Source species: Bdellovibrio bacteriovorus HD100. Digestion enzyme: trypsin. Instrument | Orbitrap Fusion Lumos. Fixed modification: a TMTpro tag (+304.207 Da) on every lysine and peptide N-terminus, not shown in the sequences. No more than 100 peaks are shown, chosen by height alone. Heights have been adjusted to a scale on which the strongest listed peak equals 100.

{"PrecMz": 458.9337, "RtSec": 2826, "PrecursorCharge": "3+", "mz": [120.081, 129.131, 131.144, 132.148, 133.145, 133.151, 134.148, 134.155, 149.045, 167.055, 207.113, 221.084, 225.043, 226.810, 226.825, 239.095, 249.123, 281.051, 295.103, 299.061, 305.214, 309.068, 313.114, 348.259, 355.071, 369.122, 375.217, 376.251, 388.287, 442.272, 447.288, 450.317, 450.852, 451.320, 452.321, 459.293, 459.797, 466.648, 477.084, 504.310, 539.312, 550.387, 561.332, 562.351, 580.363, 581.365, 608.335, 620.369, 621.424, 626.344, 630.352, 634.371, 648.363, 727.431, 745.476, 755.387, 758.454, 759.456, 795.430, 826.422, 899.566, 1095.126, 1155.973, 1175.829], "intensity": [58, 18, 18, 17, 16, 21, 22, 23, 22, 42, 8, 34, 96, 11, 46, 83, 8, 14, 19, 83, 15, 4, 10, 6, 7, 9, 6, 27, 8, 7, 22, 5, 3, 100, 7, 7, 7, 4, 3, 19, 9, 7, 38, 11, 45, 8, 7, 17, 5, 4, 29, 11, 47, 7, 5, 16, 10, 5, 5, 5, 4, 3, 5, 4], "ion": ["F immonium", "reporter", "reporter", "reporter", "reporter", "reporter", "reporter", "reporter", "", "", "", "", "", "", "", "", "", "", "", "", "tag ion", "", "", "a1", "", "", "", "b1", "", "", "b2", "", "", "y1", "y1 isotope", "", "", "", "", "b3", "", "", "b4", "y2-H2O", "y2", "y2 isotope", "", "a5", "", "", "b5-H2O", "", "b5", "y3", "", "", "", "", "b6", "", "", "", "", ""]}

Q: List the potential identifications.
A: AAGGSFEK (0.99)

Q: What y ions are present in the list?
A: y1, y2 and y3.